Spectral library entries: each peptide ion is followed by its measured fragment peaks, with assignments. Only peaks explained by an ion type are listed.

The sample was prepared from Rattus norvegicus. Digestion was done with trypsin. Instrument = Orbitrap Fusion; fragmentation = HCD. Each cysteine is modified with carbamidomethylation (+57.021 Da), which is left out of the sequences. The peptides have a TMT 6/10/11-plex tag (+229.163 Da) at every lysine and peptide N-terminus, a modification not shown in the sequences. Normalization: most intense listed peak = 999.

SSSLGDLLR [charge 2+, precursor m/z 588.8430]
* 157.108 ... 13 y1-H2O
* 158.092 ... 80 y1-NH3
* 173.128 ... 13 int SL-CO
* 175.119 ... 412 y1
* 199.180 ... 50 int LL-CO
* 201.123 ... 16 int SL
* 227.175 ... 22 int LL
* 230.170 ... 232 intact tag
* 271.176 ... 106 y2-NH3
* 286.140 ... 57 int LGD
* 288.203 ... 50 y2
* 317.202 ... 83 b1
* 373.172 ... 14 int SLGD
* 376.240 ... 29 a2
* 384.261 ... 41 y3-NH3
* 399.224 ... 19 int LGDL
* 401.287 ... 513 y3
* 404.235 ... 63 b2
* 463.272 ... 36 a3
* 473.256 ... 34 b3-H2O
* 491.267 ... 172 b3
* 499.288 ... 21 y4-NH3
* 516.314 ... 19 y4
* 573.336 ... 35 y5
* 576.356 ... 33 a4
* 579.838 ... 53 prec-H2O++
* 586.341 ... 14 b4-H2O
* 604.351 ... 75 b4
* 661.372 ... 92 b5
* 686.419 ... 38 y6
* 758.388 ... 27 b6-H2O
* 773.451 ... 56 y7
* 776.399 ... 999 b6
* 860.482 ... 89 y8
* 889.483 ... 209 b7
* 974.571 ... 18 a8
* 1002.563 ... 31 b8
Reliability: firm

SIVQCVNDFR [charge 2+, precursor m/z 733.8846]
* 120.081 ... 135 immonium F
* 133.043 ... 25 immonium C(cam)
* 158.092 ... 94 y1-NH3
* 175.119 ... 250 y1
* 228.134 ... 44 int VQ
* 230.170 ... 497 intact tag
* 232.111 ... 53 int CV-CO
* 260.106 ... 30 int CV
* 289.096 ... 30 int QC
* 289.207 ... 112 a1
* 305.161 ... 154 y2-NH3
* 317.202 ... 313 b1
* 322.187 ... 999 y2
* 329.145 ... 27 int VND
* 388.165 ... 47 int VQC
* 402.292 ... 142 a2
* 412.276 ... 33 b2-H2O
* 420.187 ... 24 y3-NH3
* 430.286 ... 339 b2
* 437.214 ... 21 y3
* 489.176 ... 33 int CVND
* 501.360 ... 50 a3
* 529.355 ... 253 b3
* 534.231 ... 41 y4-NH3
* 551.257 ... 20 y4
* 629.418 ... 42 a4
* 650.324 ... 27 y5
* 657.413 ... 227 b4
* 789.448 ... 87 a5
* 810.355 ... 39 y6
* 817.443 ... 108 b5
* 916.512 ... 23 b6
* 921.387 ... 22 y7-NH3
* 938.414 ... 44 y7
* 1037.481 ... 70 y8
* 1145.579 ... 77 b8
* 1150.564 ... 34 y9
Reliability: firm

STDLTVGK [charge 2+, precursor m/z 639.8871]
* 230.170 ... 999 intact tag
* 289.207 ... 97 a1
* 317.202 ... 170 b1
* 376.276 ... 256 y1
* 390.255 ... 64 a2
* 400.240 ... 29 b2-H2O
* 418.250 ... 103 b2
* 433.297 ... 353 y2
* 515.266 ... 41 b3-H2O
* 532.366 ... 181 y3
* 533.277 ... 861 b3
* 618.366 ... 55 a4
* 630.882 ... 39 prec-H2O++
* 633.414 ... 136 y4
* 646.362 ... 227 b4
* 719.414 ... 74 a5
* 729.398 ... 107 b5-H2O
* 746.498 ... 160 y5
* 747.409 ... 282 b5
* 818.483 ... 41 a6
* 828.466 ... 48 b6-H2O
* 846.475 ... 83 b6
* 861.525 ... 44 y6
* 903.497 ... 41 b7
* 962.572 ... 45 y7
Reliability: firm